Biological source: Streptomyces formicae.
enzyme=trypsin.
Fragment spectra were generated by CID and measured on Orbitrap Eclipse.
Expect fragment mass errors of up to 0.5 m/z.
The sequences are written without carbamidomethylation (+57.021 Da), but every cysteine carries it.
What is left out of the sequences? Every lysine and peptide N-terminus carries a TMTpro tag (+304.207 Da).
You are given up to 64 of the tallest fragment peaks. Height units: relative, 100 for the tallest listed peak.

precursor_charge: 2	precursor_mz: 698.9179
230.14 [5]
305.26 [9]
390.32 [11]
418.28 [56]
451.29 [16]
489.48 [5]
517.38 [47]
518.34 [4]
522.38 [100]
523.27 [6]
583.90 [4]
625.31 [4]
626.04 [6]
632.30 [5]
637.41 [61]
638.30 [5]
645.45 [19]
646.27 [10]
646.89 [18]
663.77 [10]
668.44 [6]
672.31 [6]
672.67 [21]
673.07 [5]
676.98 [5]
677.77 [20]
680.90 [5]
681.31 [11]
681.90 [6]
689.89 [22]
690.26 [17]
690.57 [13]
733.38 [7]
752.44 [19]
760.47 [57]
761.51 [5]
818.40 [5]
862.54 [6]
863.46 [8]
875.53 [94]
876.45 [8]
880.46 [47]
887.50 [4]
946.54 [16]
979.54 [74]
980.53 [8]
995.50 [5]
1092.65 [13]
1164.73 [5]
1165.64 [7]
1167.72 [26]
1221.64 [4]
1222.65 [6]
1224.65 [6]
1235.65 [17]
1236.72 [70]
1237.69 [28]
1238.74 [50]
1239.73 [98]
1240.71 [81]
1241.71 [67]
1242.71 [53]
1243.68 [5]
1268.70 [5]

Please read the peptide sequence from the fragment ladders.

The precursor at m/z 698.9179 with charge 2+ has a neutral mass of 1395.821 Da.

y series from the C-terminal end, starting value H2O + H+ (19.018):
y1 451.29: +432.27 = K(+304.21)
y2 522.38: +71.09 = A
y3 637.41: +115.03 = D
y4 752.44: +115.03 = D
y5 880.46: +128.02 = Q
y6 979.54: +99.08 = V
Subtract the last y ion from the whole peptide (MH+): 417.29 = L/I with the terminal +304.21

The b series is read from the N-terminus and starts from a proton (1.007):
b1 418.28: +417.27 = L/I with the terminal +304.21
b2 517.38: +99.10 = V
b3 645.45: +128.07 = Q
b4 760.47: +115.02 = D
b5 875.53: +115.06 = D
b6 946.54: +71.01 = A
Delta (MH+ - H2O - last b): 432.28 = K(+304.21)

The matched peptide is LVQDDAK, calculated mass 1395.822 Da. Note that the steps do not separate L from I.

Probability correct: 99%
Peak assignments: a1 at 390.32 | b1 at 418.28 | y1 at 451.29 | a2 at 489.48 | b2 at 517.38 | b2 iso1 at 518.34 | y2 at 522.38 | y2 iso1 at 523.27 | y3 at 637.41 | y3 iso1 at 638.30 | b3 at 645.45 | b3 iso1 at 646.27 | p-H2O++ at 689.89 | y4 at 752.44 | b4 at 760.47 | b4 iso1 at 761.51 | y5-H2O at 862.54 | y5-NH3 at 863.46 | b5 at 875.53 | b5 iso1 at 876.45 | y5 at 880.46 | b6 at 946.54 | y6 at 979.54 | y6 iso1 at 980.53